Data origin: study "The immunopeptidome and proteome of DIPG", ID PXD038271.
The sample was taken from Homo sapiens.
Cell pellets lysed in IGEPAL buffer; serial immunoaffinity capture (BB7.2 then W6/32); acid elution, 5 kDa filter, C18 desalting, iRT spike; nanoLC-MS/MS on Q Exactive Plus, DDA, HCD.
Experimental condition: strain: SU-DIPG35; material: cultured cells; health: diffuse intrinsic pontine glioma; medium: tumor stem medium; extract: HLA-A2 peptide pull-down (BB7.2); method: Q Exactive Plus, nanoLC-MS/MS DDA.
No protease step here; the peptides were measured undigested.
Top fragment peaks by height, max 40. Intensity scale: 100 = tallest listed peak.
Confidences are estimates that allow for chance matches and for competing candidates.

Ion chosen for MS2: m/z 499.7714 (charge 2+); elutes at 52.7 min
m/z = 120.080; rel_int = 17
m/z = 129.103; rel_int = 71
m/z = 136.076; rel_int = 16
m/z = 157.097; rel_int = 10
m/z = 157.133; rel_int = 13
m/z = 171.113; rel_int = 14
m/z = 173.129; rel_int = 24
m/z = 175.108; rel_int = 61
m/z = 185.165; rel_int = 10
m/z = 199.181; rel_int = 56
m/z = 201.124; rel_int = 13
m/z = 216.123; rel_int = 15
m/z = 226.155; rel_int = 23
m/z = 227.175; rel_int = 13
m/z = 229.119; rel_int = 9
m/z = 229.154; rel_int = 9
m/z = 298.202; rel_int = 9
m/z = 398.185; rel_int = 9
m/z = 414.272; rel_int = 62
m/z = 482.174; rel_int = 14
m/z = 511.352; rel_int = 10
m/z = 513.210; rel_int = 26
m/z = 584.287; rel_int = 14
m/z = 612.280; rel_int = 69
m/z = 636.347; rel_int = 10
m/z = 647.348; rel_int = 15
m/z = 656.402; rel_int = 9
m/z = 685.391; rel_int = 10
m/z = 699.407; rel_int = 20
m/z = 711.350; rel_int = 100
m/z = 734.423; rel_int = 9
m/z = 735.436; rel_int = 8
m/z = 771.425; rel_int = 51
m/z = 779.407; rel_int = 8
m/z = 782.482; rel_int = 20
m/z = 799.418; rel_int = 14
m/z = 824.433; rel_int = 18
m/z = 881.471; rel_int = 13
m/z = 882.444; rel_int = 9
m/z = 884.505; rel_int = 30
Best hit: M[Oxidation]LHDVVLGV
How sure: 99%
Modifications: oxidation on M1
Formula: C44H75N11O13S
Precursor mass error: +1.6 ppm
Matched intensity: 35%
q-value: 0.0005
Organism: Homo sapiens
Order taken from the database: M1-H3, G8-V9
Peak labels:
m/z 157.097: y2-H2O
m/z 175.108: y2
m/z 398.185: b3
m/z 513.210: b4
m/z 584.287: a5
m/z 612.280: b5
m/z 647.348: b6-CH4SO
m/z 711.350: b6
m/z 824.433: b7